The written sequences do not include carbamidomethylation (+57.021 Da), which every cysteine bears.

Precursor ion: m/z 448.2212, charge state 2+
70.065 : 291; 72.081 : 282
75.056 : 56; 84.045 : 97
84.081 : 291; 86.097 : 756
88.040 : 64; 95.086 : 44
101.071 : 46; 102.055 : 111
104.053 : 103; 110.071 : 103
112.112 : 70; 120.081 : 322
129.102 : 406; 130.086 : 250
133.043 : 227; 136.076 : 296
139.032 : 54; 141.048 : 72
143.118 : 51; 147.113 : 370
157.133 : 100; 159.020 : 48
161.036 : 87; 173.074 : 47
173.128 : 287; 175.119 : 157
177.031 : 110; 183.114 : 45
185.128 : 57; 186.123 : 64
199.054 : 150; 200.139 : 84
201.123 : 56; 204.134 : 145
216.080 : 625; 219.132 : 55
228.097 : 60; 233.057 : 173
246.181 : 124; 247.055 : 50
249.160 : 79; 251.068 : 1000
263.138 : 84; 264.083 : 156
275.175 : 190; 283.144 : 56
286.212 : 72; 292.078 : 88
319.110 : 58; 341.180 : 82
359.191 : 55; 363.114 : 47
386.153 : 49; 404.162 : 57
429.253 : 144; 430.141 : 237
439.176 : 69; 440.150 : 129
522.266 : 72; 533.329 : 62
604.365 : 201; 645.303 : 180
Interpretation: CMASSLVK
Chance of being right: 90%
Formula: C36H66N10O12S2
Monoisotopic mass: 894.4303 Da
Precursor mass error: -2.7 ppm
Intensity explained: 34%
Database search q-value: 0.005
Measured neutral mass: 894.428 Da
Residues whose order the peaks leave open: C1-M2, S4-L6
Fragment matches: imm. V (72.081) | imm. K-NH3 (84.081) | imm. L/I (86.097) | imm. M (104.053) | y1-H2O (129.102) | y1-NH3 (130.086) | a1 (133.043) | y1 (147.113) | y2 (246.181) | a2 (264.083) | b2 (292.078) | int(ASSL) (359.191) | b3 (363.114) | y5 (533.329) | y6 (604.365)

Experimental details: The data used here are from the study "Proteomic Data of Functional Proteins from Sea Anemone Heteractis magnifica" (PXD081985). The sample: organism: Heteractis magnifica; material: tentacle tissue. Proteolysis was carried out with trypsin. The spectra come from Q Exactive, and fragmentation was by HCD.